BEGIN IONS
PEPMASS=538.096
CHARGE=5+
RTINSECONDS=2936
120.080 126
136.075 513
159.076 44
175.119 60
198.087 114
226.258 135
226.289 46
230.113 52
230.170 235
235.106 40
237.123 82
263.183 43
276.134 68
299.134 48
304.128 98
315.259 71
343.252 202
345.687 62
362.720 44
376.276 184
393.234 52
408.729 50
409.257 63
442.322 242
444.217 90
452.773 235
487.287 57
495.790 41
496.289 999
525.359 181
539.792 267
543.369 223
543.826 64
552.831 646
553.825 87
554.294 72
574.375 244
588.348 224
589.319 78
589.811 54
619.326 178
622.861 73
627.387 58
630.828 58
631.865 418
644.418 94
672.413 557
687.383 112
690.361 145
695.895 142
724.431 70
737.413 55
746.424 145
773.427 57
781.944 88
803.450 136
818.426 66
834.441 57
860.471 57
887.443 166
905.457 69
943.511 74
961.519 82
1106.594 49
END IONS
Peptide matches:
* [TMT6plex]-LVTEMGTYATQSALSSSRPTK[TMT6plex] 99%
PTMs: a TMT 6/10/11-plex tag on the N-terminus and a TMT 6/10/11-plex tag on K21; Molecular formula: C110[13C]8H198N28[15N]2O38S; Theoretical neutral mass: 2685.4413 Da; Matched intensity: 71%; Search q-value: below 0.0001; Residues whose order the peaks leave open: Y8-A9, S17-R18, P19-T20
Peak identities: immonium Y 136.08, internal GT 159.08, internal TQ 230.11, whole tag 230.17, internal YA 235.11, a1 315.26, b1 343.25, y1 376.28, y5^2 409.26, b2 442.32, y6^2 452.77, y7-H2O^2 487.29, y7^2 496.29, b3-H2O 525.36, b3 543.37, y8-H2O^2 543.83, y8^2 552.83, y3 574.38, y9^2 588.35, y10-H2O^2 622.86, y10^2 631.87, a4 644.42, b4 672.41, y11-NH3^2 687.38, y11^2 695.90, y12-H2O^2 737.41, y12^2 746.42, y13-NH3^2 773.43, b5 803.45, b6 860.47, b7-H2O 943.51, b7 961.52

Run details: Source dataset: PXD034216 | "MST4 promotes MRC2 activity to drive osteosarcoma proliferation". Origin (species): Homo sapiens. Sample conditions: strain: SaOS-2; material: osteosarcoma cells; tmt mix: MST4 overexpression and empty vector control, three replicates each. The proteins had been digested by trypsin. How were the spectra acquired? On Orbitrap Fusion, using HCD.